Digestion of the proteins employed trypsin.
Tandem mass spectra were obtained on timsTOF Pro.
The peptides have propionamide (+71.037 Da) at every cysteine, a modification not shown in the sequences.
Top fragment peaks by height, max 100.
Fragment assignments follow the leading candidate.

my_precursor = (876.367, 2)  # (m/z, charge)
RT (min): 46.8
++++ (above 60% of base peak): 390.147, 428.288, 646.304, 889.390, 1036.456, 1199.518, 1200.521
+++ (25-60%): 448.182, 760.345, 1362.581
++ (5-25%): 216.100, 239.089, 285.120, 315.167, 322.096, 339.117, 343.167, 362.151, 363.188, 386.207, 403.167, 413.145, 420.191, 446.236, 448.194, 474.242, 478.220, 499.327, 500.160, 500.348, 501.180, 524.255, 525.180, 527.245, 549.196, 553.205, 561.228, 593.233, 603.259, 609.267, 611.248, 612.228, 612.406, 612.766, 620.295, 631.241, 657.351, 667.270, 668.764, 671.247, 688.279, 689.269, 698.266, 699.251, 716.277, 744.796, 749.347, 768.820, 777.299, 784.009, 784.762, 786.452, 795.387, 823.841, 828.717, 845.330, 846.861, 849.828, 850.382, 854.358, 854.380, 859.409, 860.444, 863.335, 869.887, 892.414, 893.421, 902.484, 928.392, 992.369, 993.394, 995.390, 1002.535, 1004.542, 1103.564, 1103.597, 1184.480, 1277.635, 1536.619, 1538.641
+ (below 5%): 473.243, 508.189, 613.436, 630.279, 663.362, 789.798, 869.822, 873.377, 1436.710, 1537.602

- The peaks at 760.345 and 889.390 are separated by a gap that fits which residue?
  The gap is 129.045, which matches glutamate (E), residue mass 129.043.

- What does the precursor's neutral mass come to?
  The m/z less the proton mass (1.00728), all multiplied by 2, is 1750.719 Da.

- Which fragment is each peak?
  216.100 = b2, 362.151 = a3, 363.188 = y3, 390.147 = b3, 478.220 = y4, 501.180 = internal-CYY, 553.205 = b4, 646.304 = y6, 688.279 = a5, 698.266 = b5-H2O, 699.251 = b5-NH3, 716.277 = b5, 760.345 = y7, 768.820 = y12 2+, 823.841 = y13-H2O 2+, 845.330 = b6-H2O, 863.335 = b6, 889.390 = y8, 992.369 = b7, 1036.456 = y9, 1199.518 = y10, 1200.521 = y10 iso1, 1362.581 = y11, 1536.619 = y12

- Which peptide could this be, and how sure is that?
  SQCYYFENPADSEK
Est. probability: 99%

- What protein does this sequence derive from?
  Pantothenate kinase 2, mitochondrial (PANK2, Q9BZ23), residues 358 to 371.